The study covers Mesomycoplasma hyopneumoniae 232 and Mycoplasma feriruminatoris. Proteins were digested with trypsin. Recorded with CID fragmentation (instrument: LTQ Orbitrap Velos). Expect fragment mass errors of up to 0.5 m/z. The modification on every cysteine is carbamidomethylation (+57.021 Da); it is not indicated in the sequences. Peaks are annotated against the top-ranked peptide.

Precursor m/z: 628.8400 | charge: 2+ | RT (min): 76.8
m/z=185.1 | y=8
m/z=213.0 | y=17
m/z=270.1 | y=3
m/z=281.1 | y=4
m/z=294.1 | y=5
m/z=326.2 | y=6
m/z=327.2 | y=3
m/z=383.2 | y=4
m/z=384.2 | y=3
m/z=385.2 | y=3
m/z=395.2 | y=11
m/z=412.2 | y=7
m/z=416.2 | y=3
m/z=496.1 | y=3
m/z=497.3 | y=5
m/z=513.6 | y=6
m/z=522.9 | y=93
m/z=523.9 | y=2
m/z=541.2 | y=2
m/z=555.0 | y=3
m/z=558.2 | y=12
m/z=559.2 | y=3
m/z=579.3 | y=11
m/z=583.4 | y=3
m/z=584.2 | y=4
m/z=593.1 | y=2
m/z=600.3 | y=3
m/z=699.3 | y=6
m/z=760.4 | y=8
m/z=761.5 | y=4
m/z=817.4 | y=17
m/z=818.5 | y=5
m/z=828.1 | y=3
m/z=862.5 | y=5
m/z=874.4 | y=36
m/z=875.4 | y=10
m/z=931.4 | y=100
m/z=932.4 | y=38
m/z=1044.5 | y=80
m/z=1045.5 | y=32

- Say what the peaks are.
  y2 +FK at 294.1 | y3 +T at 395.2 | y4 +Y at 558.2 | y6 +MA at 760.4 | y7 +G at 817.4 | y8 +G at 874.4 | y9 +G at 931.4 | y10 +I at 1044.5 | y10²⁺ at 522.9 | y11²⁺ +L at 579.3 | b2 +VL at 213.0 | b3 +I at 326.2 | b4 +G at 383.2 | b6 +GG at 497.3 | b8 +MA at 699.3 | b9 +Y at 862.5 | y4-NH3 at 541.2 | a2 at 185.1 | a5 at 412.2 | a7 at 600.3 | y4+i at 559.2 | y6+i at 761.5 | y7+i at 818.5 | y8+i at 875.4 | y9+i at 932.4 | y10+i at 1045.5

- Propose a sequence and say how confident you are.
  #1 VLIGGGMAYTFK, probability 0.99

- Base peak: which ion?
  The ion at m/z 931.4 is y9, corresponding to the last 9 residues (GGGMAYTFK), charge 1+.

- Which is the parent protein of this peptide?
  Phosphoglycerate kinase (pgk, Q7WZ28, Mesomycoplasma hyopneumoniae), residues 226 to 237.